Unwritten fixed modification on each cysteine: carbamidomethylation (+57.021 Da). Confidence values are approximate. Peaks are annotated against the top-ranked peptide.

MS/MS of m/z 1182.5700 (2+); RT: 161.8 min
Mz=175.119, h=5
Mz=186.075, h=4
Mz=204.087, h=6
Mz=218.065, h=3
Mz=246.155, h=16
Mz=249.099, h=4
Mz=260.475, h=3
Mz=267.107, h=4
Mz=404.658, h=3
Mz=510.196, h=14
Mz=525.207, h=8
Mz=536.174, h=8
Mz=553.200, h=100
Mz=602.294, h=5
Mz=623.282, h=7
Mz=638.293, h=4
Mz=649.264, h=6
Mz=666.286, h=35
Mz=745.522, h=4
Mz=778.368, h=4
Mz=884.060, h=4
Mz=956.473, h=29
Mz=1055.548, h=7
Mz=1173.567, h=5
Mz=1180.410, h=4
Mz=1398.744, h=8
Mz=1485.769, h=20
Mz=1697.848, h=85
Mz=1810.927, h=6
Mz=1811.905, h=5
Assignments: y1+ at 175.119 | y2+ at 246.155 | int. EH-H2O at 249.099 | int. EH at 267.107 | a4+ at 525.207 | b4-NH3+ at 536.174 | b4+ at 553.200 | y6+ at 602.294 | a5+ at 638.293 | b5-NH3+ at 649.264 | b5+ at 666.286 | y10+ at 956.473 | y11+ at 1055.548 | precursor-NH3++ at 1173.567 | y14+ at 1398.744 | y15+ at 1485.769 | y17+ at 1697.848 | y18+ at 1810.927
Proposed sequence: [Carbamyl]-NEEHIPDSPFVVPVASPSGDAR selected as M+1
How sure: 0.90
PTMs: carbamylation on the N-terminus; Elemental formula: C102H155N29O36; Share of listed intensity explained: 85%; Bonds covered: 9 of 21; Species: Homo sapiens; Precursor neutral mass: 2363.125 Da (M+1 peak); Residues whose order the peaks leave open: N1-H4, P6-D7, P9-V11, P13-S16, P17-D20

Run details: Species sampled: Homo sapiens. Sample conditions: material: saphenous vein tissue; clinical group: varicose vein; extract: 4 M guanidine hydrochloride extract. The spectra were recorded with HCD fragmentation.